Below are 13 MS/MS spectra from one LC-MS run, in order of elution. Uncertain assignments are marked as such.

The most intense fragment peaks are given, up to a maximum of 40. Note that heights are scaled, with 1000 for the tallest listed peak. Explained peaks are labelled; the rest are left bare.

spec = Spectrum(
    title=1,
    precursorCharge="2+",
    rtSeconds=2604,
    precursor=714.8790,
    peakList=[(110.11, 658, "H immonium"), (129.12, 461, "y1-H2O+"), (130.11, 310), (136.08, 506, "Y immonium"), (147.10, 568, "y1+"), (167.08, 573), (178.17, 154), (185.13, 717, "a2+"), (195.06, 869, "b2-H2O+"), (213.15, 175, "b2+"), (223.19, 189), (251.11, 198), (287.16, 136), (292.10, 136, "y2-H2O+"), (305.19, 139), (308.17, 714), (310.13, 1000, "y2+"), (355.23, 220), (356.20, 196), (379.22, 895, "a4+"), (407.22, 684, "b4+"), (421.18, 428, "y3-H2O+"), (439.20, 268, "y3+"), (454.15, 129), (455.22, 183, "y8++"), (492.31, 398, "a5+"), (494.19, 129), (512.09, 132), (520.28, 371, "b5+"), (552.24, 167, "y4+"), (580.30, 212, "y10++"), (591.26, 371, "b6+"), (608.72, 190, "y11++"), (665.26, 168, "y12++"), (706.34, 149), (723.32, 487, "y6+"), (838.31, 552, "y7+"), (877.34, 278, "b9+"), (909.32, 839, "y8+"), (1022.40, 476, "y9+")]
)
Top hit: VIGHLAN(deam)GNLEYK - 0.98
Modified residues: deamidation on N7; Precursor error: +1.8 ppm; Explained intensity: 78%; Stretches of unproven order: G8-N9

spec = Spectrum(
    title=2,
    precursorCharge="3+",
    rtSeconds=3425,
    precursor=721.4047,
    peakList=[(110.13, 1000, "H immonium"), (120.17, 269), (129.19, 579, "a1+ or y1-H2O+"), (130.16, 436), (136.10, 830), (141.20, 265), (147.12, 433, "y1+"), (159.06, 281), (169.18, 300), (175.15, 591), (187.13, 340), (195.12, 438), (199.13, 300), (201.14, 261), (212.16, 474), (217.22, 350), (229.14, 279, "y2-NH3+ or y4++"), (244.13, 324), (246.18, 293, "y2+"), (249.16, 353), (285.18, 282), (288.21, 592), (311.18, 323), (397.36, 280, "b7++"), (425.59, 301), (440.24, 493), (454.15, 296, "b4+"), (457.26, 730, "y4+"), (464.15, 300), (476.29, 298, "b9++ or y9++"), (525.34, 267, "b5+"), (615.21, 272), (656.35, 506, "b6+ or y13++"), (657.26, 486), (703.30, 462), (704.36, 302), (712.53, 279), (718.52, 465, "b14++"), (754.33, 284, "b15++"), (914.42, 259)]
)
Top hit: RLLAAMHGTTTGPQAVVPNVK isolated at M+1 - 0.99
Modified residues: none; Explained intensity: 36%; Stretches of unproven order: R1-A4, M6-H7, G8-Q14, P18-N19

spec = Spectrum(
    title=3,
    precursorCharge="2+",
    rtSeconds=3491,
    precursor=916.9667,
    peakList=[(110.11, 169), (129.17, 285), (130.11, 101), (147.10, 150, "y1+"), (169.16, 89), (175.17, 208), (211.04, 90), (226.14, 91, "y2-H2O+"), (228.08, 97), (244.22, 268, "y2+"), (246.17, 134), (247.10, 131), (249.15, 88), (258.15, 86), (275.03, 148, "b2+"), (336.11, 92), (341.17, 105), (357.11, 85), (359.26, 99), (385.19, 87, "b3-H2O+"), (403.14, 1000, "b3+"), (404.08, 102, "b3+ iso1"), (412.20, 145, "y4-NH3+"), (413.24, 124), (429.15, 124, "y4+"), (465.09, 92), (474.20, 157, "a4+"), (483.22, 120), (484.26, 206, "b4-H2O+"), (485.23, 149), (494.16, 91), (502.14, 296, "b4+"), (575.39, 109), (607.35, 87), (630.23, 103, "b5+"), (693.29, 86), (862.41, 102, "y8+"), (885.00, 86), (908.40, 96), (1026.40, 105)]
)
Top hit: (pyro)-EYQVQLDIAM(ox)QSGKPK - 0.75

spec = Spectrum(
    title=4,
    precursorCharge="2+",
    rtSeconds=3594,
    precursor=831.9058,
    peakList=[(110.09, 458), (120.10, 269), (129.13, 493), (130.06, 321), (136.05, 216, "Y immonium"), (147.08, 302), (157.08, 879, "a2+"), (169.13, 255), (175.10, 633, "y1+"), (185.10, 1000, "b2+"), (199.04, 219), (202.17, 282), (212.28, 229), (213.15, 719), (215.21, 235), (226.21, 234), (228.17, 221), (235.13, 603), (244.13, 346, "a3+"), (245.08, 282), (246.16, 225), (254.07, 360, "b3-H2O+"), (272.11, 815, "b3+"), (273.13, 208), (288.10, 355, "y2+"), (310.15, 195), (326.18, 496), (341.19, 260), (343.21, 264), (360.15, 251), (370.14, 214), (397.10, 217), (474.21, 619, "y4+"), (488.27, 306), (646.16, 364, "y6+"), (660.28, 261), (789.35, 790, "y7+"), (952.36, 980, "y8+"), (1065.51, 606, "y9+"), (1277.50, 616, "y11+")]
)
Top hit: ALSNPDLYE(me)GDGELR - 0.65; else ALSNPDLYEGDGE(me)LR - 0.15; else ALSNPDLYEGD(me)GELR - 0.05
Localization is not certain.

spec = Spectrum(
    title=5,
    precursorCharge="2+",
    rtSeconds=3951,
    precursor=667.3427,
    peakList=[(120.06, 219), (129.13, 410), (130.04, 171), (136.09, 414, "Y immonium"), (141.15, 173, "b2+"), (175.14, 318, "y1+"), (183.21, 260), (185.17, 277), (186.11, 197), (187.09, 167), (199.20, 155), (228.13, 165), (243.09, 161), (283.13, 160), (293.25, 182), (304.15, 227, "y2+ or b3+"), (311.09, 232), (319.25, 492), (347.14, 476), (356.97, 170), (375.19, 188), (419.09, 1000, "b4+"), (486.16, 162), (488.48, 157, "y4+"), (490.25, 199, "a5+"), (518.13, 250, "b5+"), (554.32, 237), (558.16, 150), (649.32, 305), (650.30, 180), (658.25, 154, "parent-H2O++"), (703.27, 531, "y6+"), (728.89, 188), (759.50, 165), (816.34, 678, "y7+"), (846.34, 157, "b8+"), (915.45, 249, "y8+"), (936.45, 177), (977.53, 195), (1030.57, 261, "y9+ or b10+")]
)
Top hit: (+26)-GGYDVLSQALER - 0.85
Modified residues: an acetaldehyde adduct on the N-terminus; Precursor error: +2.6 ppm; Explained intensity: 45%; Stretches of unproven order: G1-G2, Y3-D4, S7-Q8, A9-E11

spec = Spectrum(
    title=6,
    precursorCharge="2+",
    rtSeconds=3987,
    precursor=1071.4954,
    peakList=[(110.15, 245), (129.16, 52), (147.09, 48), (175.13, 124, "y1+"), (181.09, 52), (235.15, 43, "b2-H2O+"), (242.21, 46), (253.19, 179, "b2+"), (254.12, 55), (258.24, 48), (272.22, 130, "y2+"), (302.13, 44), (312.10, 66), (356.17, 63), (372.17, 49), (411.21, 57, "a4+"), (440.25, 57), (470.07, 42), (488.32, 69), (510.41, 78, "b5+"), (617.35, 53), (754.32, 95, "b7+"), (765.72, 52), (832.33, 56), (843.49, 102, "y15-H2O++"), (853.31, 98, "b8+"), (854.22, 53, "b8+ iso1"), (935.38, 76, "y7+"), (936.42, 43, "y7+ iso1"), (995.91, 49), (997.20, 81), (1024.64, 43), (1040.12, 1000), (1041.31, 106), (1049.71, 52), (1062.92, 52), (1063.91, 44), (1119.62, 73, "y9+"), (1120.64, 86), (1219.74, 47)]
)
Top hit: HDGEAEDVAVALNEQYQ(deam)PR - 0.40; else HDGEAEDVAVALNEQ(deam)YQPR - 0.25; else HDGEAEDVAVALN(deam)EQYQPR - 0.20
Localization is not certain.

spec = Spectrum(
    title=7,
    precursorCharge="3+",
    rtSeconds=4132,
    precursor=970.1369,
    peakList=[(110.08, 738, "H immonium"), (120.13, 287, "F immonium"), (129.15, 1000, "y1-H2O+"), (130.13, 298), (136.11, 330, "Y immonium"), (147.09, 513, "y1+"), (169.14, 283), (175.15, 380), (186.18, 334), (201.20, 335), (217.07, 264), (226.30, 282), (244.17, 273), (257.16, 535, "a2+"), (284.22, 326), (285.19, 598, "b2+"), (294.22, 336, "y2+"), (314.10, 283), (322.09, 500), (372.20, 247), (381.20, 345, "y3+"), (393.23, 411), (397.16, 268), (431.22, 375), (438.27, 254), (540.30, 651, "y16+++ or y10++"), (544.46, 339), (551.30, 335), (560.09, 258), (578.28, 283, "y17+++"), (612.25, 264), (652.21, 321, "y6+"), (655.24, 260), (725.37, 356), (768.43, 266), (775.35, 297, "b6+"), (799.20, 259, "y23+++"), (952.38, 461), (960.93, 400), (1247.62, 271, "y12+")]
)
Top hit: HFNNYVNSEAIAGKDPALDAQAEASFK isolated at M+1 - 0.90
Modified residues: none; Explained intensity: 46%; Stretches of unproven order: H1-F2, Y5-V6, N7-A10, I11-D15, P16-Q21, A22-A24

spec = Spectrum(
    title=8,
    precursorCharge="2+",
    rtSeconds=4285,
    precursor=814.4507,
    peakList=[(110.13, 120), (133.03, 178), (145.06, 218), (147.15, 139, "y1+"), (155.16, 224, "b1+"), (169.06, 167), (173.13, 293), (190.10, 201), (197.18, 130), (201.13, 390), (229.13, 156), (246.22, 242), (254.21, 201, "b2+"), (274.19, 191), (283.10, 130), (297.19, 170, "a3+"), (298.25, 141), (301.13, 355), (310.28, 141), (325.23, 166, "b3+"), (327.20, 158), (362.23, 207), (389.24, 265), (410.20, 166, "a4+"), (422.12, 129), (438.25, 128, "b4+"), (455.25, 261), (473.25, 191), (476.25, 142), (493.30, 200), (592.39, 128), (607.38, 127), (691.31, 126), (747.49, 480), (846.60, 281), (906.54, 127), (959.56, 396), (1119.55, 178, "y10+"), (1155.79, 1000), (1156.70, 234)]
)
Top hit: (+26)-QVAIANPM(ox)ALPFVSK - 0.35

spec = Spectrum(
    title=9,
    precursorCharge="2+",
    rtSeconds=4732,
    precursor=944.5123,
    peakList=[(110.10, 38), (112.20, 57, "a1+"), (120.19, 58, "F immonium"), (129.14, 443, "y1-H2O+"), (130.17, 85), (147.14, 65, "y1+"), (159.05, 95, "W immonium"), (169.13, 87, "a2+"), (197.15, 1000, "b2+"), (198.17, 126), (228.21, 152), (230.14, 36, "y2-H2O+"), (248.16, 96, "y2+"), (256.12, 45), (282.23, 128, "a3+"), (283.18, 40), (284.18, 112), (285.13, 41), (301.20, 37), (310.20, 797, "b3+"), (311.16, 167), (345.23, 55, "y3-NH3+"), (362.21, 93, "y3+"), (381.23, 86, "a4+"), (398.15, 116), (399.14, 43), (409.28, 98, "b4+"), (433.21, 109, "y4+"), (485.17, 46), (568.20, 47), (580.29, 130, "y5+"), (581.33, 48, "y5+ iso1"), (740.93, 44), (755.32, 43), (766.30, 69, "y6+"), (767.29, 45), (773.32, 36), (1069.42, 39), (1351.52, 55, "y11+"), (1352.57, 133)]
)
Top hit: (+26)-LGIVKPWNSTWFANTK - 0.90
Modified residues: an acetaldehyde adduct on the N-terminus; Precursor error: +3.0 ppm; Explained intensity: 72%; Stretches of unproven order: L1-G2, P6-T10

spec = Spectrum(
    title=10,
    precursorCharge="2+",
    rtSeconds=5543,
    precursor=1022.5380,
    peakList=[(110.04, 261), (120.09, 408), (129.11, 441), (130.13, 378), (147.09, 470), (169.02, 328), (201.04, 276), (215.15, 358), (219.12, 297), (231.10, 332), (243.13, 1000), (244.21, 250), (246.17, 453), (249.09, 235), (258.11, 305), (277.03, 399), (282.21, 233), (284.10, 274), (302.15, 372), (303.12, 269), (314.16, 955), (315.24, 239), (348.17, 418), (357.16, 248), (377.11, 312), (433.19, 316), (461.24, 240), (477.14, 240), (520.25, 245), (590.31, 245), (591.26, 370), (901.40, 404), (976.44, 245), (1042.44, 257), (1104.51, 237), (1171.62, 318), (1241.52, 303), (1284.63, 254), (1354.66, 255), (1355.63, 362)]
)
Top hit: unassigned

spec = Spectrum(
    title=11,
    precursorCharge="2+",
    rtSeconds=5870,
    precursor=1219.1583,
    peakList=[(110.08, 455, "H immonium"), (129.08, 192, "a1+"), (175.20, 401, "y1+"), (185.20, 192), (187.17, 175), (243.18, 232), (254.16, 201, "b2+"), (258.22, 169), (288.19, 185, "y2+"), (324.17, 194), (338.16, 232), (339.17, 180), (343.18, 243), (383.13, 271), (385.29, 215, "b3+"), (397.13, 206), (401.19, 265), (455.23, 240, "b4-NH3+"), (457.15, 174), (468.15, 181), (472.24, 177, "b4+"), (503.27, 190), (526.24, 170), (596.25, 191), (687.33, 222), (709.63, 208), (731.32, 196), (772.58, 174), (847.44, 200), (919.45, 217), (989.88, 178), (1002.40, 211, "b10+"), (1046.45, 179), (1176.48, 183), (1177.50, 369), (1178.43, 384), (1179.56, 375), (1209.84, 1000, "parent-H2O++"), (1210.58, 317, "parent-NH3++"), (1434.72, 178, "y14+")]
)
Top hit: RPMSVGTGSESAIAEALLAHLGLR isolated at M+1 - 0.80

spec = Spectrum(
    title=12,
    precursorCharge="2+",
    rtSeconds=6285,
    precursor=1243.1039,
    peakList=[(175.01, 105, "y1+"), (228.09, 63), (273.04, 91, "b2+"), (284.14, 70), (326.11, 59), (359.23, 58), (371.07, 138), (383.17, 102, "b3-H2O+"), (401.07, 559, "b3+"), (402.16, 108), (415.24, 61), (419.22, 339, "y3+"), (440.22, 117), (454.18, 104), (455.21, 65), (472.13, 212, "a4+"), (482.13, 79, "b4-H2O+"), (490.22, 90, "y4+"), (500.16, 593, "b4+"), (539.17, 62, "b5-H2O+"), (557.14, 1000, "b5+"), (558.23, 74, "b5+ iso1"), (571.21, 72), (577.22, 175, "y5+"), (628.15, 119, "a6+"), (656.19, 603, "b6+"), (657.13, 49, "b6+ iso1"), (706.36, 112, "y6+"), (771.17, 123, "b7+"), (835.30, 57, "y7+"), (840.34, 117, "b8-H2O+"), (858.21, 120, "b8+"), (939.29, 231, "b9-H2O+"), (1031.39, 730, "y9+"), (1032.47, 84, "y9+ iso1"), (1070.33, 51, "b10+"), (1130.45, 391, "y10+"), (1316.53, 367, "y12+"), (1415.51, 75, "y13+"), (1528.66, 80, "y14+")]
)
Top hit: C(pyrocam)EQVGVDSVLVADVPVEESAPFR - 0.75

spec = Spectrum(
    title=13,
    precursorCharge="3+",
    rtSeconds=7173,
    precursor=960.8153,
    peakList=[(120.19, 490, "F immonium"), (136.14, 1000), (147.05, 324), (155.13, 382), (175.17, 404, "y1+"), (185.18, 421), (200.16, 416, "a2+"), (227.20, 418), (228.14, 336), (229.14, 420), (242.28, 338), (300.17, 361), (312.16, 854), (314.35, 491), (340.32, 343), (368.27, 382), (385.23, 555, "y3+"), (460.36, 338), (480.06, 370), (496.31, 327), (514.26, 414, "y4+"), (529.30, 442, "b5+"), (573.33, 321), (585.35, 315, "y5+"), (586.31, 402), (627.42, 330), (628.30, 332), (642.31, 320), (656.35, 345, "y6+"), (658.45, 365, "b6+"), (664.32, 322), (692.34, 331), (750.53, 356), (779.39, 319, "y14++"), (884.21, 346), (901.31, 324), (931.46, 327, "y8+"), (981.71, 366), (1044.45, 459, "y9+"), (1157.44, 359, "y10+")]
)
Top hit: LNM(ox)GPEFLSAFTVGDQLLW(diox)GAAEPLR - 0.85
Modified residues: oxidation on M3 and dioxidation on W19; Precursor error: +2.7 ppm; Explained intensity: 32%; Stretches of unproven order: L1-P5, F7-T12, V13-Q16, W19-G20, P24-L25

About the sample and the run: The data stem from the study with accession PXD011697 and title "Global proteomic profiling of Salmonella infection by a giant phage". The sample was prepared from Salmonella phage SPN3US. Experimental condition: material: cells; medium: M9CA medium with glucose. The digestion used trypsin. Instrument: Orbitrap Fusion Lumos. MS2 resolution: low (0.5 m/z tolerance).